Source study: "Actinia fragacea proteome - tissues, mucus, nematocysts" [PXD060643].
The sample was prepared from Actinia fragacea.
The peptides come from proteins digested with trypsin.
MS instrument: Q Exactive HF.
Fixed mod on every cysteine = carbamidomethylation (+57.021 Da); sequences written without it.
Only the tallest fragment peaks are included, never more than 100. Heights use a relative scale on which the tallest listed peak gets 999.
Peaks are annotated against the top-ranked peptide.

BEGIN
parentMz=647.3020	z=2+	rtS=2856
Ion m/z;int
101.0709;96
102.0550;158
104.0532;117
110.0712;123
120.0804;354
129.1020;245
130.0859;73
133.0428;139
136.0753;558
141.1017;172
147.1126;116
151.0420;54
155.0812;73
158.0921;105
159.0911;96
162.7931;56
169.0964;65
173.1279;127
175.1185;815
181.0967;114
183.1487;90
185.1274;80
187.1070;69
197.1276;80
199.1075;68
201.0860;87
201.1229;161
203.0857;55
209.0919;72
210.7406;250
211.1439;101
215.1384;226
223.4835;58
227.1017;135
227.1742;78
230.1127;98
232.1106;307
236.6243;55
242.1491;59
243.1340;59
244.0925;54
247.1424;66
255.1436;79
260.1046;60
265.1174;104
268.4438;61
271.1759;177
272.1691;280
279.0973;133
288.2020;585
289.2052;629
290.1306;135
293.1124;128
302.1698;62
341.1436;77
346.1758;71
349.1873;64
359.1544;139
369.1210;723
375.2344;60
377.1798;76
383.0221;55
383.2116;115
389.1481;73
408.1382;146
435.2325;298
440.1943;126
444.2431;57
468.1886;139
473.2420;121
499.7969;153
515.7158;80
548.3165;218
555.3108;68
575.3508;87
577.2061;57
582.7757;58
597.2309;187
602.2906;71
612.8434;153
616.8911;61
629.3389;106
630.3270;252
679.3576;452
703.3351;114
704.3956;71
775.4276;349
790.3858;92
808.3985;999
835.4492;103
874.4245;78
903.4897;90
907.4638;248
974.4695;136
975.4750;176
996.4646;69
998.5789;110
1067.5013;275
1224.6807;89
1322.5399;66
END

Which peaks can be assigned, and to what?
175.12 is y1 +R, 272.17 is y2 +P, 435.23 is y3 +Y, 548.32 is y4 +L, 679.36 is y5 +M, 808.40 is y6 +E, 907.46 is y7 +V, 1067.50 is y8 +C, 582.78 is y9^2 +P, 227.10 is b2 +EP, 158.09 is y1-NH3, 255.14 is y2-NH3, 790.39 is y6-H2O, 209.09 is b2-H2O, 369.12 is b3-H2O, 468.19 is b4-H2O, 597.23 is b5-H2O, 102.06 is a1, 199.11 is a2, 389.15 is internal-CVE, 473.24 is internal-VEML, 104.05 is immonium M, 133.04 is immonium C(cam), 136.08 is immonium Y

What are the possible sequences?
  EPCVEMLYPR 99%

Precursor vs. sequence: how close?
Referenced to the computed m/z of 647.3019, the error is +0.1 ppm.

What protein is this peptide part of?
GFP-like non-fluorescent chromoprotein FP595 (LOC116302120, A0A6P8ILA5, Actinia tenebrosa), residues 141 to 150 (shared; other genes: 6).

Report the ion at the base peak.
Identity of m/z 808.3985: y6 - the last 6 residues (EMLYPR), charge 1+.

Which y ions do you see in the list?
y1, y2, y3, y4, y5, y6, y7, y8 and y9.